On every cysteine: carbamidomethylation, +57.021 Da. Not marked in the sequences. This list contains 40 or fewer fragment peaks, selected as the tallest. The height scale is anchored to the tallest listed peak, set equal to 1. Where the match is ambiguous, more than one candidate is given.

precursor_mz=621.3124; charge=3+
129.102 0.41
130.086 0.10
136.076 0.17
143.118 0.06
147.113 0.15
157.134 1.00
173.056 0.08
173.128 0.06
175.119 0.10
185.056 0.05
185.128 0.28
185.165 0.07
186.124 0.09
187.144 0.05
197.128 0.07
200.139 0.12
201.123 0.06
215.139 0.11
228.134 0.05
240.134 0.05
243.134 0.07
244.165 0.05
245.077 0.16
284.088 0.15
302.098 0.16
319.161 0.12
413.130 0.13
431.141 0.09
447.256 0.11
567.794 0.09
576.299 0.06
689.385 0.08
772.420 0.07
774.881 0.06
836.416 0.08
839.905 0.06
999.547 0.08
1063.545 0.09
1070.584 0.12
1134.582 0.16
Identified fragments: y1-H2O at 129.102 | y1-NH3 at 130.086 | y1 at 147.113 | a2 at 157.134 | internal GD at 173.056 | b2 at 185.128 | internal KG at 186.124 | internal NL-CO at 200.139 | internal IE-CO at 215.139 | internal NL at 228.134 | internal IE at 243.134 | internal DE at 245.077 | internal EGD-H2O at 284.088 | internal EGD at 302.098 | y3 at 319.161 | internal EGDE at 431.141 | y4 at 447.256 | y10^2+ at 567.794 | y5 at 576.299 | y6 at 689.385 | y7-CH4SO at 772.420 | y14^2+ at 774.881 | y7 at 836.416 | y9-CH4SO at 999.547 | y9 at 1063.545 | y10-CH4SO at 1070.584 | y10 at 1134.582
Best hit: AIEGDEIANLM[Oxidation]LEKGDK
Confidence: confident, 99%
Not ruled out: none close
Matched intensity: 81%
Bonds covered: 10 of 16
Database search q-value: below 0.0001
From protein: Periplasmic protein involved in polysaccharide export (VSAL_I0277, B6EPI2)
Protein positions: 739-755
Organism: Aliivibrio salmonicida

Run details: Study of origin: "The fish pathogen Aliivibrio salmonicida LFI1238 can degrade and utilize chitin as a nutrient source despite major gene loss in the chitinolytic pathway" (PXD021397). Organism(s): Aliivibrio salmonicida LFI1238. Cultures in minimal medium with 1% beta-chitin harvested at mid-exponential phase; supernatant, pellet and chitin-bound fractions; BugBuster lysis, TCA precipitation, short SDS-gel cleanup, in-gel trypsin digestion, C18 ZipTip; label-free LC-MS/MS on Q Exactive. Conditions of this sample: strain: LFI1238; medium: minimal medium with 1% beta-chitin as sole carbon source; time: mid-exponential phase. Digestion was done with trypsin. Acquisition: HCD on Q Exactive.